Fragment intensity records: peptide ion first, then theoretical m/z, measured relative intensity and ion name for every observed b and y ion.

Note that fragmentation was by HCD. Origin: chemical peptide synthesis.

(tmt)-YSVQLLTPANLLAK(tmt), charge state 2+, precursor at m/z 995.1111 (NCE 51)
[
376.276 = 210 <y1>
393.234 = 679 <b1>
447.313 = 170 <y2>
480.266 = 999 <b2>
560.397 = 70 <y3>
579.334 = 490 <b3>
673.481 = 20 <y4>
707.393 = 749 <b4>
820.477 = 170 <b5>
933.561 = 30 <b6>
]

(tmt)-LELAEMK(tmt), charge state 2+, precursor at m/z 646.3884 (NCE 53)
[
343.254 = 659 <b1>
376.276 = 230 <y1>
472.297 = 999 <b2>
507.316 = 130 <y2>
585.381 = 240 <b3>
636.359 = 30 <y3>
656.418 = 130 <b4>
707.396 = 40 <y4>
785.461 = 50 <b5>
820.480 = 20 <y5>
]

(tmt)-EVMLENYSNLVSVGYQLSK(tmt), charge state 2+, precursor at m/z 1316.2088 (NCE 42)
[
359.213 = 999 <b1>
376.276 = 330 <y1>
458.281 = 859 <b2>
463.308 = 390 <y2>
576.392 = 210 <y3>
589.322 = 969 <b3>
702.406 = 400 <b4>
704.450 = 120 <y4>
831.448 = 380 <b5>
867.514 = 80 <y5>
924.535 = 190 <y6>
945.491 = 300 <b6>
1023.604 = 70 <y7>
1108.555 = 100 <b7>
1110.636 = 140 <y8>
1195.587 = 50 <b8>
1309.630 = 90 <b9>
1422.714 = 30 <b10>
]

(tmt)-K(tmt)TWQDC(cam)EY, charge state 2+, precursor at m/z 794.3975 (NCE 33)
[
182.081 = 30 <y1>
311.124 = 10 <y2>
471.154 = 30 <y3>
501.810 = 180 <b4²⁺>
559.324 = 999 <b5²⁺>
587.428 = 90 <b1>
639.339 = 210 <b6²⁺>
688.476 = 40 <b2>
703.861 = 350 <b7²⁺>
874.555 = 30 <b3>
1002.614 = 30 <b4>
1117.641 = 40 <b5>
]

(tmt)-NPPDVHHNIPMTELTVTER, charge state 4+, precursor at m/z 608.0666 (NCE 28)
[
175.119 = 60 <y1>
303.166 = 20 <y5²⁺>
304.162 = 40 <y2>
344.213 = 40 <b1>
359.708 = 20 <y6²⁺>
380.863 = 10 <b8³⁺>
405.209 = 290 <y3>
418.558 = 60 <b9³⁺>
445.240 = 20 <b6²⁺>
450.909 = 40 <b10³⁺>
504.278 = 310 <y4>
513.770 = 70 <b7²⁺>
514.264 = 30 <y13³⁺>
528.271 = 40 <b12³⁺>
570.791 = 340 <b8²⁺>
571.286 = 230 <b13³⁺>
588.800 = 40 <y10²⁺>
605.325 = 679 <y5>
608.980 = 70 <b14³⁺>
627.333 = 999 <b9²⁺>
642.663 = 30 <b15³⁺>
653.346 = 130 <b4>
675.859 = 40 <b10²⁺>
718.409 = 190 <y6>
741.380 = 170 <b11²⁺>
752.414 = 30 <b5>
791.904 = 50 <b12²⁺>
847.452 = 150 <y7>
856.425 = 320 <b13²⁺>
889.473 = 40 <b6>
912.967 = 40 <b14²⁺>
948.500 = 70 <y8>
1026.532 = 10 <b7>
1079.540 = 10 <y9>
1140.575 = 10 <b8>
1253.659 = 30 <b9>
]

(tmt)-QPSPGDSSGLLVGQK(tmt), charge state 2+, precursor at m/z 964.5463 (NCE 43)
[
358.229 = 999 <b1>
376.276 = 370 <y1>
455.282 = 90 <b2>
504.334 = 100 <y2>
542.314 = 150 <b3>
561.356 = 460 <y3>
660.424 = 180 <y4>
696.388 = 10 <b5>
773.508 = 80 <y5>
811.415 = 70 <b6>
886.592 = 10 <y6>
943.614 = 30 <y7>
1030.646 = 20 <y8>
1042.500 = 40 <b9>
1117.678 = 20 <y9>
1155.584 = 20 <b10>
1386.779 = 10 <y12>
]

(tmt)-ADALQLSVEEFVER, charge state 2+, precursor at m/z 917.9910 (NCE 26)
[
175.119 = 519 <y1>
301.207 = 250 <b1>
304.162 = 50 <y2>
403.230 = 30 <y3>
416.234 = 999 <b2>
487.271 = 250 <b3>
550.298 = 320 <y4>
600.355 = 370 <b4>
679.341 = 260 <y5>
728.414 = 330 <b5>
808.384 = 100 <y6>
841.498 = 330 <b6>
907.452 = 80 <y7>
994.484 = 260 <y8>
1027.599 = 90 <b8>
1107.568 = 190 <y9>
1156.641 = 170 <b9>
1235.627 = 180 <y10>
1285.684 = 160 <b10>
1348.711 = 110 <y11>
1419.748 = 380 <y12>
1432.752 = 50 <b11>
1531.821 = 40 <b12>
1660.863 = 120 <b13>
]

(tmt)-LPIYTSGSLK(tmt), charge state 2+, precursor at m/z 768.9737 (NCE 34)
[
343.254 = 999 <b1>
376.276 = 150 <y1>
440.307 = 30 <b2>
489.360 = 40 <y2>
553.391 = 60 <b3>
576.392 = 30 <y3>
597.850 = 50 <y9²⁺>
633.413 = 50 <y4>
716.454 = 30 <b4>
720.445 = 70 <y5>
817.502 = 10 <b5>
821.493 = 70 <y6>
984.556 = 60 <y7>
1097.640 = 10 <y8>
1194.693 = 210 <y9>
]

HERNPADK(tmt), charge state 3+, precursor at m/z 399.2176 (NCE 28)
[
212.109 = 120 <b3²⁺>
267.109 = 60 <b2>
269.130 = 340 <b4²⁺>
317.656 = 290 <b5²⁺>
330.200 = 150 <y4²⁺>
353.175 = 190 <b6²⁺>
376.276 = 529 <y1>
410.688 = 160 <b7²⁺>
423.210 = 50 <b3>
465.272 = 280 <y6²⁺>
491.303 = 719 <y2>
529.793 = 999 <y7²⁺>
537.253 = 210 <b4>
562.340 = 200 <y3>
659.393 = 160 <y4>
773.435 = 40 <y5>
820.370 = 60 <b7>
]

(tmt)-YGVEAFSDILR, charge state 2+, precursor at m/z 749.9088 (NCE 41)
[
175.119 = 999 <y1>
288.203 = 150 <y2>
393.234 = 260 <b1>
401.287 = 899 <y3>
450.255 = 370 <b2>
516.314 = 70 <y4>
549.323 = 280 <b3>
603.346 = 30 <y5>
678.366 = 609 <b4>
749.403 = 569 <b5>
750.414 = 400 <y6>
821.452 = 250 <y7>
896.472 = 120 <b6>
950.494 = 90 <y8>
983.504 = 60 <b7>
1049.563 = 40 <y9>
1098.531 = 589 <b8>
1106.584 = 190 <y10>
1211.615 = 30 <b9>
]

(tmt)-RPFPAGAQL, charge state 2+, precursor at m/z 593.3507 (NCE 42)
[
132.102 = 310 <y1>
260.160 = 110 <y2>
364.226 = 350 <b4²⁺>
386.271 = 549 <b1>
399.745 = 370 <b5²⁺>
428.256 = 999 <b6²⁺>
463.774 = 410 <b7²⁺>
483.324 = 40 <b2>
527.803 = 290 <b8²⁺>
556.309 = 160 <y6>
630.393 = 150 <b3>
703.377 = 10 <y7>
727.445 = 30 <b4>
798.482 = 90 <b5>
800.430 = 40 <y8>
855.504 = 420 <b6>
926.541 = 210 <b7>
1054.599 = 40 <b8>
]

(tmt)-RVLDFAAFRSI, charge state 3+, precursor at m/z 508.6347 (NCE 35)
[
132.102 = 20 <y1>
193.639 = 50 <b1²⁺>
219.134 = 40 <y2>
243.174 = 10 <b2²⁺>
299.716 = 30 <b3²⁺>
357.229 = 999 <b4²⁺>
375.235 = 20 <y3>
430.763 = 50 <b5²⁺>
466.282 = 90 <b6²⁺>
501.800 = 180 <b7²⁺>
522.303 = 80 <y4>
575.335 = 50 <b8²⁺>
593.341 = 140 <y5>
664.378 = 110 <y6>
713.451 = 20 <b4>
811.446 = 200 <y7>
926.473 = 20 <y8>
1002.593 = 10 <b7>
]